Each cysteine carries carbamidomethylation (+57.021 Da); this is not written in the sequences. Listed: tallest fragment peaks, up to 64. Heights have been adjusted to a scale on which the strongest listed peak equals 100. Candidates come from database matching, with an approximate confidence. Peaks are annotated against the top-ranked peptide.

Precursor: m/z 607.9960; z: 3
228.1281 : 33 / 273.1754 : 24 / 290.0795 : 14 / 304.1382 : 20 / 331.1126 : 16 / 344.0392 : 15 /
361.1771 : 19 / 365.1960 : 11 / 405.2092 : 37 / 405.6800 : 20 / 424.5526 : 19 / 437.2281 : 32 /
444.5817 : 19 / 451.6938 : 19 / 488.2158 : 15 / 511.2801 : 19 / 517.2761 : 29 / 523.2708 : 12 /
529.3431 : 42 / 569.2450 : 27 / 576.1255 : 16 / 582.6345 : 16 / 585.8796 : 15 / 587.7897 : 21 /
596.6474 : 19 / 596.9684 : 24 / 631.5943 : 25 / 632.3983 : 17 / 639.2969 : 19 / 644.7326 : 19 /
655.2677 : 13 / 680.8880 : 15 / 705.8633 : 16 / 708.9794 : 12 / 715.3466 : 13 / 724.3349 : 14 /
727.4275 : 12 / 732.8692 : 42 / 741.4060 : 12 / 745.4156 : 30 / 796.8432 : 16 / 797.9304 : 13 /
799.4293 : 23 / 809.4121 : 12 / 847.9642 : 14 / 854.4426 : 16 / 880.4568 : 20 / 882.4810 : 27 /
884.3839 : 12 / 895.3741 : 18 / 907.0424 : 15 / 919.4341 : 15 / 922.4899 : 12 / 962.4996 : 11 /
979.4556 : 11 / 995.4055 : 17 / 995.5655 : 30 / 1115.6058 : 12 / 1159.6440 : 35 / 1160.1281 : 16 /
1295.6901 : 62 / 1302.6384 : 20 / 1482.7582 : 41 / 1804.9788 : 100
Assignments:
ion	m/z
y4	529.3431
y6 +DT	745.4156
y7 +H	882.4810
y8 +L	995.5655
y10 +HY	1295.6901
y12++ +IW	797.9304
y11-NH3++	732.8692
b6-H2O	809.4121
b6-H2O++	405.2092
b7-H2O	922.4899
b9-H2O++	587.7897
int IWH	437.2281
Candidate peptides:
#1 QVIWHYLHDTLLQR (85%)
#2 something unlisted (15%)
PTMs: none | Formula: C85H128N24O21 | Calculated mass: 1820.9686 Da | Matched intensity: 26% | Bonds covered: 6 of 13 | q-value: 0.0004 | Protein's organism: Mus musculus | Precursor neutral mass: 1820.966 Da | Peptide ends: one end was not made by the enzyme

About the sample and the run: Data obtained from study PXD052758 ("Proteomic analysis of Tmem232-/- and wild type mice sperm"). The sample derives from Mus musculus. Recorded for this sample: material: sperm from caudal epididymis; time: 8 weeks old; multiplexed genotypes: Tmem232 knockout and wild type. Proteins were subjected to digestion with trypsin. Spectrometer: timsTOF Pro. Multiply charged fragments may be listed at their singly charged m/z, since the data were charge-deconvoluted.